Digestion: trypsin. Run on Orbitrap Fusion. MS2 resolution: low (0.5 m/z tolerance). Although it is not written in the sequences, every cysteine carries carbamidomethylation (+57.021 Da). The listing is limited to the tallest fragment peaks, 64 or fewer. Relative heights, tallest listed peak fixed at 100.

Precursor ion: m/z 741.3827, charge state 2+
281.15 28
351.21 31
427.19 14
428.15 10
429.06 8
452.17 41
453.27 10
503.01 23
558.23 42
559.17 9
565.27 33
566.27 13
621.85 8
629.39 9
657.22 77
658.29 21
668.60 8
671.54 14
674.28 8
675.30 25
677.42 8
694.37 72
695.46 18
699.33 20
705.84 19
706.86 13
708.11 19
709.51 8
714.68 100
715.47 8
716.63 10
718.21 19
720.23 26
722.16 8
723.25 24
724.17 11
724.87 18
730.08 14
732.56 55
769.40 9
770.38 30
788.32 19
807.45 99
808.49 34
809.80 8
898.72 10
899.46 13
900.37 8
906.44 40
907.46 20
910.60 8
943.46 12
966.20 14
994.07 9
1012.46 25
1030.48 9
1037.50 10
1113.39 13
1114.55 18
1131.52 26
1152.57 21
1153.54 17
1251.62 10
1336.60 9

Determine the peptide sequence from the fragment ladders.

The precursor has m/z 741.3827 and charge 2+, which gives a neutral mass of 1480.751 Da.

y ions in order from the C-terminus, measured from water plus a proton (19.018):
y ion 351.21: +332.19 = a gap, not read here
y ion 452.17: +100.96 = T
y ion 565.27: +113.10 = L/I
y ion 694.37: +129.10 = E
y ion 807.45: +113.08 = L/I
y ion 906.44: +98.99 = V
y ion 1037.50: +131.06 = M
y ion 1152.57: +115.07 = D
y ion 1251.62: +99.05 = V
Delta mass, final y ion to intact peptide (MH+): 230.14 = a gap that fits D + D, or E + T, or M + V (order open)

Here is the b series, read from the N-terminus and starting from a proton (1.007):
b ion 675.30: +674.29 = a gap, not read here
b ion 788.32: +113.02 = L/I
b ion 1030.48: +242.16 = a gap that fits E + L/I, or K/Q + N (order open)
b ion 1131.52: +101.04 = T
End of the b ladder to MH+ - H2O: 332.23 = a gap, not read here

Partial sequence: [gap 230.14]VDMVLELT[gap 332.19]. L = Leu or Ile.

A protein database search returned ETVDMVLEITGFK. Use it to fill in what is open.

230.14: ET, 230.090 by calculation
332.19: GFK, 332.185 by calculation
Its calculated mass is 1480.748 Da, and the precursor gives 1480.751.

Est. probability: 0.99
Peaks accounted for:
- y3, 351.21
- y4, 452.17
- y5, 565.27
- y6, 694.37
- y7, 807.45
- y8, 906.44
- y9, 1037.50
- y10, 1152.57
- y11, 1251.62
- b6, 675.30
- b7, 788.32
- b9, 1030.48
- b10, 1131.52
- b4-18, 427.19
- b5-18, 558.23
- b6-18, 657.22
- b7-18, 770.38
- b8-18, 899.46
- b9-18, 1012.46
- precursor-18^2+, 732.56
- y4 isotope, 453.27
- b5-18 isotope, 559.17
- y5 isotope, 566.27
- b6-18 isotope, 658.29
- y6 isotope, 695.46
- y7 isotope, 808.49
- y8 isotope, 907.46
- y10 isotope, 1153.54